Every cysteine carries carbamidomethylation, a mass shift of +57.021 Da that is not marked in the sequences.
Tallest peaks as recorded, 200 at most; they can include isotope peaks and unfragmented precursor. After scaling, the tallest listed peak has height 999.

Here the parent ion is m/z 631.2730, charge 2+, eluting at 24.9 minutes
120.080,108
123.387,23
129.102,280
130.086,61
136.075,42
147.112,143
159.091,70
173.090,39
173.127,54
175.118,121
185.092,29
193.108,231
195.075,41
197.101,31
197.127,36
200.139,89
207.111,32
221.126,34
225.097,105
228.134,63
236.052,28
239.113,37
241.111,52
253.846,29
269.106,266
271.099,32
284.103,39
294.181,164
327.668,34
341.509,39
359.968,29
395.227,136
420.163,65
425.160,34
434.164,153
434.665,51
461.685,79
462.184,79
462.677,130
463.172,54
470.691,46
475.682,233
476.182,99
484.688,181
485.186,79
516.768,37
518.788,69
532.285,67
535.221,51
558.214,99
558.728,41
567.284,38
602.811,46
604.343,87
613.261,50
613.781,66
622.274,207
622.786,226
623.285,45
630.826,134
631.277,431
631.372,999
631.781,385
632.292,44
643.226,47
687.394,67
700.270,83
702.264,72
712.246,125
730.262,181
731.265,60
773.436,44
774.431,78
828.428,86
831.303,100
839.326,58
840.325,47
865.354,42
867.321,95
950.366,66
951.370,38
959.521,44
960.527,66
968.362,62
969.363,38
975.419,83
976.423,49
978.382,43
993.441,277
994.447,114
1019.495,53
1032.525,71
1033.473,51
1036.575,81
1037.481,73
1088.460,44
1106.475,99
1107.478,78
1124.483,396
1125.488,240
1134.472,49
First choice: HMN(-17.03)GYGSHTFK
Probability: 70%
Alternatives: none close
Marked peaks: 147.112 y1, 294.181 y2, 395.227 y3, 532.285 y4, 993.441 y9, 1124.483 y10, 269.106 b2, 643.226 b6, 730.262 b7, 867.321 b8, 434.164 b8++, 968.362 b9, 484.688 b9++, 558.214 b10++, 129.102 y1-H2O, 130.086 y1-NH3, 975.419 y9-H2O, 1106.475 y10-H2O, 712.246 b7-H2O, 425.160 b8-H2O++, 950.366 b9-H2O, 475.682 b9-H2O++, 241.111 a2, 702.264 a7, 839.326 a8, 622.274 precursor-H2O++, 631.277 precursor++, 197.101 int SH-CO, 225.097 int SH, 239.113 int HT, 120.080 Imm-F, 136.075 Imm-Y, 434.665 b8++ isotope, 476.182 b9-H2O++ isotope, 485.186 b9++ isotope, 631.781 precursor++ isotope, 731.265 b7 isotope, 840.325 a8 isotope, 951.370 b9-H2O isotope, 969.363 b9 isotope, 976.423 y9-H2O isotope, 994.447 y9 isotope, 1107.478 y10-H2O isotope, 1125.488 y10 isotope

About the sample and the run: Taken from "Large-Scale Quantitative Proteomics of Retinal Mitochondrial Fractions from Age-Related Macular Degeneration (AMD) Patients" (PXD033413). Source organism: Homo sapiens. Recorded for this sample: material: retinal pigment epithelium, organelle-enriched fraction; clinical group: early AMD (Minnesota Grading System stage 2). Proteolysis: trypsin. The mass spectrometer used for acquisition was Orbitrap Fusion Lumos.